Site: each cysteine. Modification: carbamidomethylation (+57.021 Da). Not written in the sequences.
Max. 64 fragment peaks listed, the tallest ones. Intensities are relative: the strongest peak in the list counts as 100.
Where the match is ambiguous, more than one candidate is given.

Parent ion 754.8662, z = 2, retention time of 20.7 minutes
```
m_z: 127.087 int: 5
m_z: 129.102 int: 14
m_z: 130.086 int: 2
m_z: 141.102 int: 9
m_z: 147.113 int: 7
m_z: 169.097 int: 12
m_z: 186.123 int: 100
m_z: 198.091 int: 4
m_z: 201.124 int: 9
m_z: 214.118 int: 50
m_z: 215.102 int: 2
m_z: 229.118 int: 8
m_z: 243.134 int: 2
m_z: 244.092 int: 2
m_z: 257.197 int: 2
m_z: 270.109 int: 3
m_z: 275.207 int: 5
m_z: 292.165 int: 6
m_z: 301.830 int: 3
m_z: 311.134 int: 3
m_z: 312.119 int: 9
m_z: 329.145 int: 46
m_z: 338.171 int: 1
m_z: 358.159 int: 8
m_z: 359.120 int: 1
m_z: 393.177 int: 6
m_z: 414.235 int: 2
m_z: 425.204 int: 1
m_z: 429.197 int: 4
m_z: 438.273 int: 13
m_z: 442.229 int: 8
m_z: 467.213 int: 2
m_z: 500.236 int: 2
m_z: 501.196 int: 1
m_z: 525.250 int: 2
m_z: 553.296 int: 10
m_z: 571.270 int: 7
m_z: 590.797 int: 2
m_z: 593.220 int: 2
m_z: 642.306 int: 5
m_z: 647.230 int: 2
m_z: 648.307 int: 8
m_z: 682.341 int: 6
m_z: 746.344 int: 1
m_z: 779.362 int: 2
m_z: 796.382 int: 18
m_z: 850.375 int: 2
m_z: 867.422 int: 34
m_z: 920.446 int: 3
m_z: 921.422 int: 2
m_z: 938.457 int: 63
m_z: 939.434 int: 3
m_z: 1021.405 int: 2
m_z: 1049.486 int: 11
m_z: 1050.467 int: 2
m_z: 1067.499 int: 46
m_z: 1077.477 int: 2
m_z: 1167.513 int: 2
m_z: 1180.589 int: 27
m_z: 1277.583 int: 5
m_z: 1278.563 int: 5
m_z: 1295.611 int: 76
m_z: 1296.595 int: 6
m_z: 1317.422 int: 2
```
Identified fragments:
147.11 → y1
275.21 → y2
438.27 → y3
553.30 → y4
682.34 → y5
796.38 → y6
867.42 → y7
938.46 → y8
1067.50 → y9
1180.59 → y10
590.80 → y10^2+
1295.61 → y11
648.31 → y11^2+
214.12 → b2
329.15 → b3
442.23 → b4
571.27 → b5
642.31 → b6
129.10 → y1-18
130.09 → y1-17
257.20 → y2-18
779.36 → y6-17
920.45 → y8-18
921.42 → y8-17
1049.49 → y9-18
1050.47 → y9-17
525.25 → y9-18^2+
1277.58 → y11-18
311.13 → b3-18
312.12 → b3-17
425.20 → b4-17
186.12 → a2
414.24 → a4
746.34 → precursor-17^2+
201.12 → DL-28 internal
215.10 → VD internal
229.12 → DL internal
243.13 → LE internal
244.09 → NE internal
292.17 → YK internal
358.16 → DLE internal
359.12 → NED internal
429.20 → DLEA internal
Hits: {"NVDLEAANEDYKK": 0.99}
Modifications: none | Elemental formula: C64H101N17O25 | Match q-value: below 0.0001 | Protein: Uncharacterized protein (SMACR_02671, A0A8S9A356) | Location: 33-45 | Species: Sordaria macrospora | Measured neutral mass: 1507.718 Da | Peptide ends: one end was not made by the enzyme | Residues whose order the peaks leave open: N1-V2

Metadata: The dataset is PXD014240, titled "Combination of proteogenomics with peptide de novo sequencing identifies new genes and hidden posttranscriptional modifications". The biological source of the sample is Sordaria macrospora. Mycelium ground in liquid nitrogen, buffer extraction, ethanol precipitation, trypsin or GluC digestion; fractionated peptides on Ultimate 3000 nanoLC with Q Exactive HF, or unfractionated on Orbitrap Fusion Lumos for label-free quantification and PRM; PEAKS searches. Sample conditions: strain: R19027 (wild type); genotype: wild type; genome: PRJNA391581; material: mycelium; time: 7 days; medium: BMM liquid medium; method: trypsin digestion, pH 8. Digested with trypsin.